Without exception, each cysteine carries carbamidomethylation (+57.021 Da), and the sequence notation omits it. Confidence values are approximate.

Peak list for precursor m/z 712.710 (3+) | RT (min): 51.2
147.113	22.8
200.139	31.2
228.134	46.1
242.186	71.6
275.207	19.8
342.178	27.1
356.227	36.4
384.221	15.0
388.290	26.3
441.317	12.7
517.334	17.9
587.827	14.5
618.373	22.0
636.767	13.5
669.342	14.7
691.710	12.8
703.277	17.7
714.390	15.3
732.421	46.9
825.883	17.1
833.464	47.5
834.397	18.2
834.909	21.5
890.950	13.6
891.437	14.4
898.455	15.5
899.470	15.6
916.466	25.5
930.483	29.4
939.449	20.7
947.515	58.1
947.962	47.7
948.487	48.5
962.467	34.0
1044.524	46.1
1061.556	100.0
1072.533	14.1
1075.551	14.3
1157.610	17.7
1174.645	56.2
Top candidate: LKNINMTM[Oxidation]INNTNTELKK [low, 55%]; alternatively LKNINM[Oxidation]TMINNTNTELKK [low, 45%]
Protein: Oligopeptide ABC transporter (Binding lipoprotein) (BATR1942_03350, A0ABM5LUU7); Location: 245-262; Organism: Bacillus atrophaeus; Precursor neutral mass: 2135.108 Da
Ions assigned under the best match: 147.113 y1, 200.139 internal-NI-28, 228.134 internal-NI, 242.186 b2, 275.207 y2, 342.178 internal-NIN, 356.227 b3, 388.290 y3, 517.334 y4, 587.827 y10^2, 618.373 y5, 714.390 b6, 732.421 y6, 825.883 y14-17^2, 833.464 y7, 834.397 y14^2, 890.950 y15^2, 930.483 y8-17, 939.449 y16-17^2, 947.515 y8, 947.962 y16^2, 962.467 b8, 1044.524 y9-17, 1061.556 y9, 1075.551 b9, 1157.610 y10-17, 1174.645 y10

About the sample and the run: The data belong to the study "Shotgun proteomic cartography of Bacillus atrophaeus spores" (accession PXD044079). Sampled organism(s): Bacillus atrophaeus ATCC 9372. Recorded for this sample: strain: ATCC 9372; material: spores; extract: SDS-PAGE single band, trypsin digest. Enzyme: trypsin. MS used: Q Exactive HF.